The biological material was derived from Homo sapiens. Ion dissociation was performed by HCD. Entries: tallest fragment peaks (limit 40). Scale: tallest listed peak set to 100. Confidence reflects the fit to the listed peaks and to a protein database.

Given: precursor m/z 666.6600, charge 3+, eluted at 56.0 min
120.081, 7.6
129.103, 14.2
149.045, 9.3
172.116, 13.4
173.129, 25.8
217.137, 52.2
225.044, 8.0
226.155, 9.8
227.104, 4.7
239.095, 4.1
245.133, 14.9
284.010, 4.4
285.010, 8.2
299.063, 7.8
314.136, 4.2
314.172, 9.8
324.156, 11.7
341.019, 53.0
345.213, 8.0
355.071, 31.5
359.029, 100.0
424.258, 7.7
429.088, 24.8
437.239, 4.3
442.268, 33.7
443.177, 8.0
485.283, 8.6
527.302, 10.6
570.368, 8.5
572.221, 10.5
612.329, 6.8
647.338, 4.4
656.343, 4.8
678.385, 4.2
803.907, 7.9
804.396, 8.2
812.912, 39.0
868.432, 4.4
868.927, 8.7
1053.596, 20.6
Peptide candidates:
  MLEPTDEEPKEEKPPTK, probability 90%
Mods: none | Explained intensity: 43% | Backbone bonds with an ion: 7 of 16 | Source protein: X antigen family member 2 (XAGE2, Q96GT9) | Taxon: Homo sapiens | Precursor neutral mass: 1996.958 Da
Peak labels:
217.137  a2
812.912  y14^2
442.268  y4
1053.596  y9
245.133  b2
129.103  y1-H2O
527.302  y9^2
572.221  int(PTDEE)
868.927  y15-NH3^2
570.368  y5
804.396  y14-NH3^2
345.213  y3
443.177  int(EPTD)
803.907  y14-H2O^2
424.258  y4-H2O
656.343  y11^2
647.338  y11-H2O^2
868.432  y15-H2O^2
314.136  int(PTD)